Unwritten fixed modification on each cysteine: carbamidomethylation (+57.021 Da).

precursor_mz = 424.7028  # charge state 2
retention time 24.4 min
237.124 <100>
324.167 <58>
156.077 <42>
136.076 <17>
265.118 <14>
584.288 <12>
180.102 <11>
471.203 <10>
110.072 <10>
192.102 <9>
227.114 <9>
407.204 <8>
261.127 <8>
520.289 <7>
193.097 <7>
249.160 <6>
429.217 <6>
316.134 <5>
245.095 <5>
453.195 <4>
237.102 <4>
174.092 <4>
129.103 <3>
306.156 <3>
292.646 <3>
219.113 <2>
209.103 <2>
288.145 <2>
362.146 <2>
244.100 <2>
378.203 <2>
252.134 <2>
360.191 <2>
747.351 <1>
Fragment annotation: [(156.077, "y(1)"), (227.114, "y(2)"), (324.167, "y(3)"), (471.203, "y(4)"), (584.288, "y(5)"), (292.646, "y(5)^2+"), (747.351, "y(6)"), (265.118, "b(2)"), (378.203, "b(3)"), (209.103, "y(2)-18"), (306.156, "y(3)-18"), (407.204, "y(4)-64"), (453.195, "y(4)-18"), (520.289, "y(5)-64"), (360.191, "b(3)-18"), (237.124, "a(2)"), (245.095, "int M[Oxidation]P"), (261.127, "int IM[Oxidation]"), (316.134, "int M[Oxidation]PA"), (429.217, "int IM[Oxidation]PA"), (110.072, "imm. H"), (136.076, "imm. Y")]
Top hit: TYIM[Oxidation]PAH (99%)
Modifications: oxidation on M4
Molecular formula: C38H57N9O11S
Precursor mass error: +1.4 ppm
Matched intensity: 86%
Cleavages seen: 6 of 6
Stretches of unproven order: none

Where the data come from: Sampled organism(s): Homo sapiens. Ions fragmented via HCD.